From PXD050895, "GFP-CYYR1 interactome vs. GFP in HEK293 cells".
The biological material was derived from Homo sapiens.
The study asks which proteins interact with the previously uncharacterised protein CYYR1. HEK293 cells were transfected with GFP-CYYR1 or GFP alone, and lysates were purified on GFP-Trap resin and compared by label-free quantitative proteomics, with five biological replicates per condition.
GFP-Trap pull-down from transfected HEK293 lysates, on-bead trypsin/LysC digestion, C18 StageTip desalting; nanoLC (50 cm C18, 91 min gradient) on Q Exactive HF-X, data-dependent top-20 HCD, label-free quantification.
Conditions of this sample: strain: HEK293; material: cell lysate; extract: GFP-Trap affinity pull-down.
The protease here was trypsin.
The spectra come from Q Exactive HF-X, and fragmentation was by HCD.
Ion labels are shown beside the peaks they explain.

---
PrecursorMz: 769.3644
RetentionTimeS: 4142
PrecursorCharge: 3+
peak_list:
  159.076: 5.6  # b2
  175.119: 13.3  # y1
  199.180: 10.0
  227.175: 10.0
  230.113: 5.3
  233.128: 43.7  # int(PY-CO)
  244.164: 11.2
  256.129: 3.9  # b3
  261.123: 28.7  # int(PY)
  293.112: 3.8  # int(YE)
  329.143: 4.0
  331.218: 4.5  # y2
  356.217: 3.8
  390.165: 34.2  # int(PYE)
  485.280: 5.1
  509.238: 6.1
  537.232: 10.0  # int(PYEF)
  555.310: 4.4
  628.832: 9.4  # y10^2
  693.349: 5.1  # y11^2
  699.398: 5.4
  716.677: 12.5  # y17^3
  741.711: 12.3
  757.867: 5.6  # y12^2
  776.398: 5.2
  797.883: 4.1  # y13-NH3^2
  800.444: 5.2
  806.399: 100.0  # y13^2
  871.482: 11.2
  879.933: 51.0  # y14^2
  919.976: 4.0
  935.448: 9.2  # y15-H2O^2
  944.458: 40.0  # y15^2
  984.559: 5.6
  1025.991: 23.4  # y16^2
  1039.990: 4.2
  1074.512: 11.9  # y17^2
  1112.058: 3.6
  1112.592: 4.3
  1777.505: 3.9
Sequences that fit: {"SAPYEFPEESPIEQLEERR": "strong, 90%"}
Modified residues: none; Molecular formula: C101H152N26O36; Calculated mass: 2305.0863 Da; Mass error: -6.4 ppm; Intensity explained: 77%; Source protein: AMP deaminase 2 (AMPD2, Q01433); Residues: 88-106; Precursor neutral mass: 2305.071 Da
Probable second peptide in the scan: LLEAQIATGGIIDPK (2+), giving 227.175 = b2, 244.164 = y2, 356.217 = b3, 555.310 = b5, 699.398 = y7, 800.444 = y8, 871.482 = y9